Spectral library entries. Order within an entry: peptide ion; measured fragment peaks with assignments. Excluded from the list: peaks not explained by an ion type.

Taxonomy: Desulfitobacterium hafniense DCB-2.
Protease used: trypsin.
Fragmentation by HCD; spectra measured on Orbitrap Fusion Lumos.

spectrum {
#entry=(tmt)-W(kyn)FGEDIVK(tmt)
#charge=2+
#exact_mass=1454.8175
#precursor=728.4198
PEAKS
120.081|3 (immonium F)
159.092|2 (immonium W)
205.098|2 (int. FG)
230.171|71 (whole tag)
302.099|6 (int. GED)
334.141|2 (int. FGE)
359.251|2 (y1-17)
376.278|52 (y1)
415.184|2 (int. GEDI)
420.246|60 (b1)
449.169|8 (int. FGED)
475.347|27 (y2)
539.321|13 (a2)
567.316|18 (b2)
588.431|39 (y3)
624.337|9 (b3)
703.458|15 (y4)
719.414|6 (parent-18^2)
725.385|8 (a4)
753.381|16 (b4)
832.502|5 (y5)
850.397|3 (b5-18)
868.408|100 (b5)
889.523|26 (y6)
953.498|6 (a6)
981.492|30 (b6)
1036.592|32 (y7)
1052.566|3 (a7)
1080.561|20 (b7)
}
Estimated confidence: 0.90

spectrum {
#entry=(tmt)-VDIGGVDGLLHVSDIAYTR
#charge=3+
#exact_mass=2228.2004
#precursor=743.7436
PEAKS
110.072|65 (immonium H)
136.076|7 (immonium Y)
158.093|4 (y1-17)
175.120|17 (y1)
209.141|22 (int. HV-28)
223.156|6 (int. LH-28)
230.171|17 (whole tag)
237.136|16 (int. HV)
251.151|12 (int. LH)
259.141|9 (y2-17)
272.125|4 (int. GVD)
276.168|4 (y2)
301.245|6 (a1)
302.136|4 (int. VSD)
316.152|6 (int. SDI)
329.147|4 (int. GGVD)
329.240|10 (b1)
350.220|3 (int. LHV)
387.189|7 (int. SDIA)
422.206|9 (y3-17)
439.196|6 (int. HVSD)
439.232|5 (y3)
444.268|42 (b2)
510.270|10 (y4)
529.358|3 (a3)
531.275|11 (y9^2)
557.353|18 (b3)
614.375|16 (b4)
623.354|59 (y5)
653.376|6 (b11^2)
671.396|57 (b5)
738.381|11 (y6)
770.465|16 (b6)
803.939|7 (b14^2)
825.414|91 (y7)
885.492|46 (b7)
906.472|4 (y8-18)
924.483|81 (y8)
942.514|100 (b8)
1027.603|30 (a9)
1044.520|4 (y9-17)
1055.598|62 (b9)
1061.542|51 (y9)
1140.688|6 (a10)
1168.682|38 (b10)
1174.626|15 (y10)
1344.732|4 (y12)
}
Estimated confidence: 0.99